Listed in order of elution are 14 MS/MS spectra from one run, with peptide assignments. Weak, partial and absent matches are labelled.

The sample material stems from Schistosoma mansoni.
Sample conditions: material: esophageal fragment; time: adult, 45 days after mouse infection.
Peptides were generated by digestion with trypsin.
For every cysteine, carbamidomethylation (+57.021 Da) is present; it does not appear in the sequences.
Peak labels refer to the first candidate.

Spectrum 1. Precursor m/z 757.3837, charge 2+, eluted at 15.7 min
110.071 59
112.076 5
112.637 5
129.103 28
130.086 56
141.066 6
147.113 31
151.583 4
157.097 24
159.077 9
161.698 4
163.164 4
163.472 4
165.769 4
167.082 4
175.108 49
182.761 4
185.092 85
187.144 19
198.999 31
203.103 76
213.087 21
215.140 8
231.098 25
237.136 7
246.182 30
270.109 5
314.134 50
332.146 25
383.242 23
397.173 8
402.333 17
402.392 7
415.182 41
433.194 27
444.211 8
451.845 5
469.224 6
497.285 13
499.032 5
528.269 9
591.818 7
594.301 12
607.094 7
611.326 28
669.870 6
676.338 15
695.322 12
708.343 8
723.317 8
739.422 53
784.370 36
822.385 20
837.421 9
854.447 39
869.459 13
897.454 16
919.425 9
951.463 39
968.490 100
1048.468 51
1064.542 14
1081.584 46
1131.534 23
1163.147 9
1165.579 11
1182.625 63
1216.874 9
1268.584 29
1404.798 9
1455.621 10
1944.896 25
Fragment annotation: 147.113: y1 +K, 246.182: y2 +V, 383.242: y3 +H, 497.285: y4 +N, 611.326: y5 +N, 739.422: y6 +K, 854.447: y7 +D, 968.490: y8 +N, 1081.584: y9 +L, 1182.625: y10 +T, 591.818: y10^2+, 203.103: b2 +TT, 332.146: b3 +E, 433.194: b4 +T, 1131.534: b10, 1268.584: b11 +H, 129.103: y1-18, 130.086: y1-17, 594.301: y5-17, 837.421: y7-17, 951.463: y8-17, 1064.542: y9-17, 185.092: b2-18, 314.134: b3-18, 415.182: b4-18, 528.269: b5-18, 175.108: a2, 187.144: int(TL-28), 213.087: int(TE-18), 215.140: int(TL), 231.098: int(TE), 237.136: int(HV), 444.211: int(TLND), 110.071: immonium H
Interpretation: TTETLNDKNNHVK
How sure: 0.99

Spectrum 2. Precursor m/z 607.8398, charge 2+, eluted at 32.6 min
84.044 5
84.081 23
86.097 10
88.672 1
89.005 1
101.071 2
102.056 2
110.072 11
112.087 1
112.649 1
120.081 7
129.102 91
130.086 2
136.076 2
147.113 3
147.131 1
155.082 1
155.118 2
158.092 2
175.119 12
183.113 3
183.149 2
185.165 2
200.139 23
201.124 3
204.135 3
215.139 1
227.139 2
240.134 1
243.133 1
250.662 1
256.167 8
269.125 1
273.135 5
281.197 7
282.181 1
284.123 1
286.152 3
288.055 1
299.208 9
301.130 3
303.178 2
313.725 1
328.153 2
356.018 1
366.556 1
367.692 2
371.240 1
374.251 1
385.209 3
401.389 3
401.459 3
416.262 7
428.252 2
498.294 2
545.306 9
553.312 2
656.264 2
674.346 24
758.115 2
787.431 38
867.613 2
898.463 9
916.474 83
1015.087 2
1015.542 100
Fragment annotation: 175.119: y1 +R, 303.178: y2 +Q, 416.262: y3 +L, 545.306: y4 +E, 674.346: y5 +E, 787.431: y6 +L, 916.474: y7 +E, 1015.542: y8 +V, 200.139: b2 +AK, 299.208: b3 +V, 428.252: b4 +E, 158.092: y1-17, 286.152: y2-17, 898.463: y7-18, 183.113: b2-17, 281.197: b3-18, 282.181: b3-17, 215.139: int(EL-28), 243.133: int(EL), 84.044: immonium E-18, 84.081: immonium K-17, 86.097: immonium L/I, 101.071: immonium Q, 102.056: immonium E, 112.087: immonium R-17
Interpretation: AKVELEELQR
How sure: 0.99

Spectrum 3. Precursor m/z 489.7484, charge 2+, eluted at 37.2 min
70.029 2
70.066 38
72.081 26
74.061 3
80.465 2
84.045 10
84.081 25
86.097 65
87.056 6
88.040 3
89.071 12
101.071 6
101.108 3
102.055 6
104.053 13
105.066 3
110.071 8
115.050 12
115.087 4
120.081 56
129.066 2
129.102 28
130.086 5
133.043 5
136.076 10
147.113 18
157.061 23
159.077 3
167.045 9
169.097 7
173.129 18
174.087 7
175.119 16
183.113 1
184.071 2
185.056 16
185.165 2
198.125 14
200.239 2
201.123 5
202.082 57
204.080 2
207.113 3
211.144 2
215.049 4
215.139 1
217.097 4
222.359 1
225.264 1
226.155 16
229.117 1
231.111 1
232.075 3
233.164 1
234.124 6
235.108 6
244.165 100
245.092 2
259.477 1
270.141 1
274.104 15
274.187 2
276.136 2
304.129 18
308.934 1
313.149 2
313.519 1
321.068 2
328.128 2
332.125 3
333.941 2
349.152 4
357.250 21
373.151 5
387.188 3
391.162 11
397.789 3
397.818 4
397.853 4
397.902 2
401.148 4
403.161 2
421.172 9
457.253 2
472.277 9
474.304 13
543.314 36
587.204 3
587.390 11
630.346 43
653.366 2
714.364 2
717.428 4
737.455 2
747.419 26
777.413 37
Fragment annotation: 147.113: y1 +K, 244.165: y2 +P, 357.250: y3 +L, 472.277: y4 +D, 543.314: y5 +A, 630.346: y6 +S, 777.413: y7 +F, 202.082: b2 +SN, 349.152: b3 +F, 129.102: y1-18, 130.086: y1-17, 226.155: y2-18, 184.071: b2-18, 185.056: b2-17, 332.125: b3-17, 174.087: a2, 159.077: int(SA), 201.123: int(DL-28), 207.113: int(FS-28), 211.144: int(LP), 217.097: int(FS-18), 229.117: int(DL), 235.108: int(FS), 274.104: int(SAD), 387.188: int(SADL), 421.172: int(FSAD), 70.066: immonium P, 84.081: immonium K-17, 86.097: immonium L/I, 87.056: immonium N, 88.040: immonium D, 101.108: immonium K, 120.081: immonium F
Interpretation: SNFSADLPK
How sure: 0.99

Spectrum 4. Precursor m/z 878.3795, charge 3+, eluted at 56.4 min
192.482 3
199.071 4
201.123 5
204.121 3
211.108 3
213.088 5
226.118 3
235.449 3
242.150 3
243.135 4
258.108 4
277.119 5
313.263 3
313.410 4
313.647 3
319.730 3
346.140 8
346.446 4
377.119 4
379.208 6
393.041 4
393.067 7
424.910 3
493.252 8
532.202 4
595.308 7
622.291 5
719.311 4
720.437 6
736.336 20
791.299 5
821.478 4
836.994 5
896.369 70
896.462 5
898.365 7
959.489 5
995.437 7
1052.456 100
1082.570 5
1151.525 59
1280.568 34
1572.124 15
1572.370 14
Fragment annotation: 379.208: y3 +GFR, 493.252: y4 +N, 622.291: y5 +E, 736.336: y6 +N, 896.369: y7 +C, 995.437: y8 +V, 1052.456: y9 +G, 1151.525: y10 +V, 1280.568: y11 +E, 719.311: y6-17, 199.071: b2-18, 346.140: b3-18, 532.202: b5-18, 791.299: b7-18, 243.135: int(IE), 277.119: int(FE)
Interpretation: ESFEGQMTESNIEVGVCNENGFR
How sure: 0.90

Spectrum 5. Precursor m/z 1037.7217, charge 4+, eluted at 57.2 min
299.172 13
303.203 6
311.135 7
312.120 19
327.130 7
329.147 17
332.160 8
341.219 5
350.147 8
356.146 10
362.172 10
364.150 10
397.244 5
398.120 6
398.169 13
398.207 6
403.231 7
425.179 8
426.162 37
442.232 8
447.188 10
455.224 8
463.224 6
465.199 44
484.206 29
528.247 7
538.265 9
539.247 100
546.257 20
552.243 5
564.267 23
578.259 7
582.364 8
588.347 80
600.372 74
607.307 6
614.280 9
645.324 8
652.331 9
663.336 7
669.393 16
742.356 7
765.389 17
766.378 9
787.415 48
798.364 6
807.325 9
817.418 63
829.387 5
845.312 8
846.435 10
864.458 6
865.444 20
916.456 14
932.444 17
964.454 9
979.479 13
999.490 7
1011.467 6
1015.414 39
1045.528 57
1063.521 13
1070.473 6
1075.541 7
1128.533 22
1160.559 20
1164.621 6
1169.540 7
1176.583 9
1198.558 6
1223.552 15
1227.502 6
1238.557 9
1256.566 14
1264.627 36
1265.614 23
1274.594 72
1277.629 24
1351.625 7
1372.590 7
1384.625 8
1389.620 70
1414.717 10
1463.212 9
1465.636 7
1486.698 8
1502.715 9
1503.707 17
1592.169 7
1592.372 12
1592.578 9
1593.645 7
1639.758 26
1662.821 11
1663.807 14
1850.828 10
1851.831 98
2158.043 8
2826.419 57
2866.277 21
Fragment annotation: 403.231: y3 +IDR, 588.347: y5 +GK, 817.418: y7 +ND, 932.444: y8 +D, 1045.528: y9 +L, 1160.559: y10 +D, 1274.594: y11 +N, 1389.620: y12 +D, 1502.715: y13 +I, 1639.758: y14 +H, 1851.831: y16 +PD, 1011.467: y18^2+ +GI, 2866.277: y25, 329.147: b3 +QEA, 1256.566: y11-18, 1372.590: y12-17, 311.135: b3-18, 312.120: b3-17, 425.179: b4-18, 426.162: b4-17, 538.265: b5-18, 539.247: b5-17, 652.331: b6-17, 765.389: b7-18, 766.378: b7-17, 864.458: b8-18, 865.444: b8-17, 979.479: b9-18, 1264.627: b12-18, 1265.614: b12-17, 299.172: int(ANL), 327.130: int(DPN), 341.219: int(NLL), 350.147: int(PDH), 442.232: int(LNVD), 455.224: int(PNDK), 578.259: int(PDHID)
Interpretation: QEANLLNVDLGDPNDKDCDGIPDHIDNDLDNDGKIDR
How sure: 0.90

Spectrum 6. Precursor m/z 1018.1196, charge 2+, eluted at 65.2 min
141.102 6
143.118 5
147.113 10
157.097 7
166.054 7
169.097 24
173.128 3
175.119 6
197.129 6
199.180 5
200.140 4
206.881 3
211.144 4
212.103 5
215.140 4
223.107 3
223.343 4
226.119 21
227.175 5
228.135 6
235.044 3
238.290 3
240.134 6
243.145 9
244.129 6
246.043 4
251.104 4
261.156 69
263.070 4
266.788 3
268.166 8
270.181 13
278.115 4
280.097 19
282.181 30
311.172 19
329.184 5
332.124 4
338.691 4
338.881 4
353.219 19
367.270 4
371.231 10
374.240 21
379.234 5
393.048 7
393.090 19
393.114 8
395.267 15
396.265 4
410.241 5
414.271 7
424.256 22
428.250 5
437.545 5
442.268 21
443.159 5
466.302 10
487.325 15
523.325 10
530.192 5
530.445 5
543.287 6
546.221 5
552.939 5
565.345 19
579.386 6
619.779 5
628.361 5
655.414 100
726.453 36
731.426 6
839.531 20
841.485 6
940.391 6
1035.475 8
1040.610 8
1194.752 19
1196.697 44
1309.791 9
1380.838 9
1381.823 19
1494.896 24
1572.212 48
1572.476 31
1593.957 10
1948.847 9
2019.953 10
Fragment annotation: 147.113: y1 +K, 261.156: y2 +N, 374.240: y3 +I, 487.325: y4 +L, 655.414: y6 +PA, 726.453: y7 +A, 839.531: y8 +I, 1194.752: y11 +NKI, 1494.896: y14 +SNV, 1593.957: y15 +V, 157.097: b2 +GV, 270.181: b3 +L, 371.231: b4 +T, 442.268: b5 +A, 628.361: b7 +VS, 841.485: b9 +NV, 1196.697: b12 +NKI, 1309.791: b13 +I, 1380.838: b14 +A, 243.145: y2-18, 244.129: y2-17, 353.219: b4-18, 424.256: b5-18, 523.325: b6-18, 414.271: a5, 141.102: int(AP-28), 169.097: int(AP), 197.129: int(LT-18), 199.180: int(II-28), 200.140: int(IN-28), 215.140: int(LT), 227.175: int(II), 228.135: int(IN), 240.134: int(APA), 282.181: int(IAP), 395.267: int(IIAP)
Interpretation: GVLTAVSNVNKIIAPALINK
How sure: 0.99

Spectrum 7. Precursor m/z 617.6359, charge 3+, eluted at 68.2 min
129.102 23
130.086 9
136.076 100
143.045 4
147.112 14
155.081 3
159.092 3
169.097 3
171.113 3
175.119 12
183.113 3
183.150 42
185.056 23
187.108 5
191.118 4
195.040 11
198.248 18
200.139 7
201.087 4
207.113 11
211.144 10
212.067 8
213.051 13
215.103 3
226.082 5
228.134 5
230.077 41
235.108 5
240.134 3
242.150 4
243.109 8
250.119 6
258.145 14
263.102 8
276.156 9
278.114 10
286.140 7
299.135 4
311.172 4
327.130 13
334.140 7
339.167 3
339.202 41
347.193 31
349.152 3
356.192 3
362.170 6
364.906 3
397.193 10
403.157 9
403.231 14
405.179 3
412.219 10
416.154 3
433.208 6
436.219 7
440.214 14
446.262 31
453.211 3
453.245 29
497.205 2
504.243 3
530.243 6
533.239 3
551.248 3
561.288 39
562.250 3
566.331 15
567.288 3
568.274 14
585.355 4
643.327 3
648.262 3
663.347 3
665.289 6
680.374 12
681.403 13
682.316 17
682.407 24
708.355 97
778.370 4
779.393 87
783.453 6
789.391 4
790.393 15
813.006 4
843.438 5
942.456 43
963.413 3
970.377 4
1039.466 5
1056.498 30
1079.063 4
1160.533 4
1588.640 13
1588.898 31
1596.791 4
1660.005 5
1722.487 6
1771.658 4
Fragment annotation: 147.112: y1 +K, 276.156: y2 +E, 347.193: y3 +A, 446.262: y4 +V, 561.288: y5 +D, 708.355: y6 +F, 779.393: y7 +A, 942.456: y8 +Y, 1056.498: y9 +N, 230.077: b2 +DN, 327.130: b3 +P, 440.214: b4 +I, 568.274: b5 +Q, 682.316: b6 +N, 129.102: y1-18, 130.086: y1-17, 258.145: y2-18, 1039.466: y9-17, 212.067: b2-18, 213.051: b2-17, 551.248: b5-17, 665.289: b6-17, 778.370: b7-17, 299.135: a3, 412.219: a4, 171.113: int(VA), 183.150: int(PI-28), 187.108: int(DV-28), 200.139: int(NL-28), 201.087: int(AE), 207.113: int(YA-28), 211.144: int(PI), 215.103: int(DV), 228.134: int(NL), 235.108: int(YA), 242.150: int(IQ), 243.109: int(QN), 250.119: int(NY-28), 263.102: int(FD), 278.114: int(NY), 286.140: int(DVA), 334.140: int(AFD), 339.202: int(PIQ), 349.152: int(NYA), 356.192: int(IQN), 362.170: int(FDV), 433.208: int(AFDV), 453.245: int(NPIQ), 497.205: int(YAFD), 566.331: int(PIQNL), 680.374: int(PIQNLN), 136.076: immonium Y
Interpretation: DNPIQNLNYAFDVAEK
How sure: 0.99

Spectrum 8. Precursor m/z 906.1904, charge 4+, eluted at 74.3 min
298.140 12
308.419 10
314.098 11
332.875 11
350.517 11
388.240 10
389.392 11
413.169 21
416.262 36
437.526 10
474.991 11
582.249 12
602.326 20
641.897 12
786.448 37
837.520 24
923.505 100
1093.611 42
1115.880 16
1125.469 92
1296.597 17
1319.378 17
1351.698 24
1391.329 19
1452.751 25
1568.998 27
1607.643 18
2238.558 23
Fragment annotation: 416.262: y3 +QLR, 602.326: y5 +AD, 786.448: y7 +AI, 923.505: y8 +H, 1093.611: y10 +AV, 1351.698: y13 +GNS, 1452.751: y14 +T, 1125.469: b9, 1607.643: b14-17, 298.140: int(PAE), 413.169: int(PAED)
Interpretation: YVYQMSHDTPAEDSVISFVTGNSAVHAIADQLR
How sure: 0.90

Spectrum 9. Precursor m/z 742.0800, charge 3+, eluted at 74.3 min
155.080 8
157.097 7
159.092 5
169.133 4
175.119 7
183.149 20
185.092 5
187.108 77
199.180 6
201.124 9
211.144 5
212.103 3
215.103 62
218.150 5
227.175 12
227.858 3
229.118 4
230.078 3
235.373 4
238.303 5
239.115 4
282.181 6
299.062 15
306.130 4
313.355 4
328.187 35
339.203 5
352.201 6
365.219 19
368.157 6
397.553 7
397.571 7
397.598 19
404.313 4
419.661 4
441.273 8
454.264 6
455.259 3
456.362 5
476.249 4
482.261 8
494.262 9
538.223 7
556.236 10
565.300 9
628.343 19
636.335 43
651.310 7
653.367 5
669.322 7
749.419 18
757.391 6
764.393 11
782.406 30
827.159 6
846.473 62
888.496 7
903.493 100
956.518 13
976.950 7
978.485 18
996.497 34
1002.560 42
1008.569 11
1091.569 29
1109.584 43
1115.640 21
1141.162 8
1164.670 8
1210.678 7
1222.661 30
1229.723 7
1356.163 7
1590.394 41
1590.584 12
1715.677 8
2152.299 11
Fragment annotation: 218.150: y2 +AK, 365.219: y3 +F, 494.262: y4 +E, 565.300: y5 +A, 636.335: y6 +A, 749.419: y7 +L, 846.473: y8 +P, 903.493: y9 +G, 1002.560: y10 +V, 1115.640: y11 +I, 215.103: b2 +DV, 328.187: b3 +L, 441.273: b4 +L, 996.497: b9, 1109.584: b10 +L, 1222.661: b11 +I, 201.124: y2-17, 476.249: y4-18, 978.485: b9-18, 1091.569: b10-18, 187.108: a2, 155.080: int(GP), 157.097: int(VG), 183.149: int(PL-28), 199.180: int(LL-28), 211.144: int(PL), 227.175: int(LL), 239.115: int(HT), 282.181: int(PLA), 339.203: int(GPLA), 352.201: int(HTL), 368.157: int(TEH), 482.261: int(PLAAE)
Interpretation: DVLLSTEHTLIVGPLAAEFAK
How sure: 0.99

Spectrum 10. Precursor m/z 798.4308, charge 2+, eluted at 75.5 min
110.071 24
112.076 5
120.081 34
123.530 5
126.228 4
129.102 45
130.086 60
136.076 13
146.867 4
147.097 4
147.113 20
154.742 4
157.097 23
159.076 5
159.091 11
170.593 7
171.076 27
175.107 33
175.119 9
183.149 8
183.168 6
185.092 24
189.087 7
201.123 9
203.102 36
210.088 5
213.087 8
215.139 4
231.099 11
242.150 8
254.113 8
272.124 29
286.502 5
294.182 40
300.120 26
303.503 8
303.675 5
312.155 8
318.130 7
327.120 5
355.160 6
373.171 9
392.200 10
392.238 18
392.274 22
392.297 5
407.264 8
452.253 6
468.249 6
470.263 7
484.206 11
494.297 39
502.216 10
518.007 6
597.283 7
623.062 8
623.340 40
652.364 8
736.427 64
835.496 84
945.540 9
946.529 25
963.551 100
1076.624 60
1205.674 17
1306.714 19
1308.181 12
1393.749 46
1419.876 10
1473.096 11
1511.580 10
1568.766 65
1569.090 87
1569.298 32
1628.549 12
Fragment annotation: 147.113: y1 +K, 294.182: y2 +F, 407.264: y3 +I, 494.297: y4 +S, 623.340: y5 +E, 736.427: y6 +I, 835.496: y7 +V, 963.551: y8 +Q, 1076.624: y9 +I, 1205.674: y10 +E, 1306.714: y11 +T, 1393.749: y12 +S, 203.102: b2 +TT, 129.102: y1-18, 130.086: y1-17, 945.540: y8-18, 946.529: y8-17, 185.092: b2-18, 272.124: b3-18, 373.171: b4-18, 502.216: b5-18, 175.107: a2, 171.076: int(TS-18), 189.087: int(TS), 201.123: int(SI), 213.087: int(TE-18), 231.099: int(TE), 242.150: int(IQ), 300.120: int(STE-18), 318.130: int(STE), 470.263: int(EIQV), 120.081: immonium F
Interpretation: TTSTEIQVIESIFK
How sure: 0.99

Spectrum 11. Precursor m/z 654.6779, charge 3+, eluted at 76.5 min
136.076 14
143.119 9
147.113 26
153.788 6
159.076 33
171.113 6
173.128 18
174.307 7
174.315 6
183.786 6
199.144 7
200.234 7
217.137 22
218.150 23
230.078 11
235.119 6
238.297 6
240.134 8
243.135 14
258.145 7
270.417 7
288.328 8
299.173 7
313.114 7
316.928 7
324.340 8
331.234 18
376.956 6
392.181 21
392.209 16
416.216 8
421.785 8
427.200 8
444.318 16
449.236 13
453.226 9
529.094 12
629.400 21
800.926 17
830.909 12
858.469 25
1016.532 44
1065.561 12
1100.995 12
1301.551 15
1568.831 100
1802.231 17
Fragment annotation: 147.113: y1 +K, 218.150: y2 +A, 331.234: y3 +L, 444.318: y4 +I, 629.400: y6 +GQ, 858.469: y8 +ND, 1016.532: y10 +SA, 159.076: b2 +SA, 313.114: b4-18, 299.173: int(GQI)
Interpretation: SADGILEFISANDGQILAK
How sure: 0.90

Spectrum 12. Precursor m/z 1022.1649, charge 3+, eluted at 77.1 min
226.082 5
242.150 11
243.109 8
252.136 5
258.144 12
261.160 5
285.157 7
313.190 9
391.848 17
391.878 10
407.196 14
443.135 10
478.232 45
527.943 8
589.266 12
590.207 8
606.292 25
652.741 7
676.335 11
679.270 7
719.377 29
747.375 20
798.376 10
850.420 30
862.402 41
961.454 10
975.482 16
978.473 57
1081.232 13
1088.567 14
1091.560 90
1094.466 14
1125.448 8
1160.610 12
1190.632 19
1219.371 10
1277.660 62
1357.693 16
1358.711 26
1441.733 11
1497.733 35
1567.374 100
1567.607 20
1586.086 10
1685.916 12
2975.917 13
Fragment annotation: 407.196: y3 +MEK, 478.232: y4 +A, 606.292: y5 +Q, 719.377: y6 +I, 850.420: y7 +M, 978.473: y8 +Q, 1091.560: y9 +L, 1190.632: y10 +V, 1277.660: y11 +S, 1497.733: y13 +GY, 243.109: b2 +QN, 258.144: y2-18, 589.266: y5-17, 961.454: y8-17, 226.082: b2-17, 443.135: b4-17, 590.207: b5-17, 1094.466: b9-17, 242.150: int(LQ), 285.157: int(NLG)
Interpretation: QNCGFKVYNLGTGQGYSVLQMIQAMEK
How sure: 0.90

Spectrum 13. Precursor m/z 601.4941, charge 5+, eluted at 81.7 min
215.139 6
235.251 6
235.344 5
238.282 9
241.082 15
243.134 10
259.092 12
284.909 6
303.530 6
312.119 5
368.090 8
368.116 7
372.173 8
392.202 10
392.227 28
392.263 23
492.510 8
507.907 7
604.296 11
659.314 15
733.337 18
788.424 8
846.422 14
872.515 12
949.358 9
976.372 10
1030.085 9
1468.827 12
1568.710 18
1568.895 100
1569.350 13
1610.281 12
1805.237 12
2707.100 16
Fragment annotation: 604.296: y5, 733.337: y6 +E, 846.422: y7 +L, 659.314: b5
Interpretation: RLEMEKEELQAALEEAESALEQEEAK
How sure: 0.60

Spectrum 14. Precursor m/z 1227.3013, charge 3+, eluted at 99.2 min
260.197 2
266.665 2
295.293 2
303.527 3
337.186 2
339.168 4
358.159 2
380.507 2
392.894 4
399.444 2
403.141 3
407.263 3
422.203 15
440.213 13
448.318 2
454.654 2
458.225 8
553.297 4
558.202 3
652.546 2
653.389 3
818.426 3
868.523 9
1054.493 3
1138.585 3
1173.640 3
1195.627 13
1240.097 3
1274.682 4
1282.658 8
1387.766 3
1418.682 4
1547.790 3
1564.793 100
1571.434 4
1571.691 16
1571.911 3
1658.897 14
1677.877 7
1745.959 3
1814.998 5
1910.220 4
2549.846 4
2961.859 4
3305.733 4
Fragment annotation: 260.197: y2 +LK, 407.263: y3 +F, 653.389: y5 +VF, 868.523: y7 +SK, 1195.627: y10 +PDD, 1282.658: y11 +S, 1564.793: y14 +PNA, 1677.877: y15 +L, 458.225: b4, 1547.790: y14-17, 3305.733: y29-18, 339.168: b3-18, 440.213: b4-18, 553.297: b5-18, 1054.493: b9-18, 358.159: int(LED), 403.141: int(CNQ)
Interpretation: ELNTICNQVLALLEDYLLPNASPDDSKVFFLK
How sure: 0.90